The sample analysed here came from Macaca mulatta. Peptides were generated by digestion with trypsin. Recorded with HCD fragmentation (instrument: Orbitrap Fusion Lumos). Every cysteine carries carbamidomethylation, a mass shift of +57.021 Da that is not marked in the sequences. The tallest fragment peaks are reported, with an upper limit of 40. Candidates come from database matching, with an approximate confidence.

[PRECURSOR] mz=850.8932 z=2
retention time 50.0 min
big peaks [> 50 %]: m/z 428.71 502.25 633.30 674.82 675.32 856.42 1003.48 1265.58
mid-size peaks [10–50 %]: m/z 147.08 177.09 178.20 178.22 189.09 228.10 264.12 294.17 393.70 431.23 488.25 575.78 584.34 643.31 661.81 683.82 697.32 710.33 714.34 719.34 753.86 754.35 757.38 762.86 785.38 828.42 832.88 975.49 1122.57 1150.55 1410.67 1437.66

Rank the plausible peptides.
HRHPDAAAFFDTASTG (firm)

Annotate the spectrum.
y2 +TG = 177.09 | y3 +S = 264.12 | b2 +HR = 294.17 | b3 +H = 431.23 | b5 +PD = 643.31 | b6 +A = 714.34 | b7 +A = 785.38 | b8 +A = 856.42 | b8^2+ = 428.71 | b9 +F = 1003.48 | b9^2+ = 502.25 | b10 +F = 1150.55 | b10^2+ = 575.78 | b11 +D = 1265.58 | b11^2+ = 633.30 | b12^2+ +T = 683.82 | b13 +A = 1437.66 | b13^2+ = 719.34 | b14^2+ +S = 762.86 | b6-17 = 697.32 | b12-18^2+ = 674.82 | b13-18^2+ = 710.33 | a8 = 828.42 | a9 = 975.49 | ST internal = 189.09 | b12-18^2+ M+1 = 675.32

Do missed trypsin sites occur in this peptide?
Missed after R2; count 1.

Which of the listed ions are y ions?
y2 and y3.